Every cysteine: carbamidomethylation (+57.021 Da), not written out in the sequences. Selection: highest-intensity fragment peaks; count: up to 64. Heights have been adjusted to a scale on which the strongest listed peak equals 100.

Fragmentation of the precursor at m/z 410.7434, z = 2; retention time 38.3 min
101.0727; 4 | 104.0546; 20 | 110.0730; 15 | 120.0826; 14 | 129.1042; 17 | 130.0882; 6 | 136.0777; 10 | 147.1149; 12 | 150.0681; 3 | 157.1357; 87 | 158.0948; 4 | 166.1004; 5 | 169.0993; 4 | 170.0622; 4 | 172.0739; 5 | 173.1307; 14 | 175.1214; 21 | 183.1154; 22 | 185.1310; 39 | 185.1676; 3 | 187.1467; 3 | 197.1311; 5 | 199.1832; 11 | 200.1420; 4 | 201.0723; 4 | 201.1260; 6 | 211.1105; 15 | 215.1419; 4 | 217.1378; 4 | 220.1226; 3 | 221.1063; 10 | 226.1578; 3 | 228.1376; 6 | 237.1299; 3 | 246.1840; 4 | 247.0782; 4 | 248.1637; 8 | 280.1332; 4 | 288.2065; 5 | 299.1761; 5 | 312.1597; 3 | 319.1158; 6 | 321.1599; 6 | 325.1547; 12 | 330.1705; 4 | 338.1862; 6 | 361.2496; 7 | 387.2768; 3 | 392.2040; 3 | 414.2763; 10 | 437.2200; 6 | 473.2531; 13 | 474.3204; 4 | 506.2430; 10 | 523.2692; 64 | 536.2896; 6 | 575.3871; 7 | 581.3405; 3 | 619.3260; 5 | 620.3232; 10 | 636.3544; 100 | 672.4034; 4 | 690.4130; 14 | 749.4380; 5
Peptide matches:
* ALLNAYR (very strong)
Modifications: none | Chemical formula: C37H61N11O10 | Share of listed intensity explained: 51% | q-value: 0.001 | Source protein: Fructose-1,6-bisphosphatase class 3 (fbp, A0AAW9K4C8) | Position in protein: 640-646 | Stretches of unproven order: N4-A5
Peak identities:
ion	m/z
y5	636.3544
a2	157.1357
y4	523.2692
b2	185.1310
y1	175.1214
imm(Y)	136.0777
y4-17	506.2430
int. LN	228.1376
y2-17	321.1599
y2	338.1862
int. LNA	299.1761
y5-17	619.3260
y6	749.4380
y1-17	158.0948
int. LN-28	200.1420

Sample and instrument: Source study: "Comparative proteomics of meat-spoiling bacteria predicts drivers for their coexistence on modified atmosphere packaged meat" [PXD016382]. Sample conditions: material: bacterial cells; medium: meat simulation medium; time: exponential growth phase. Proteolysis: trypsin. MS2 spectra: HCD, acquired on Q Exactive HF-X.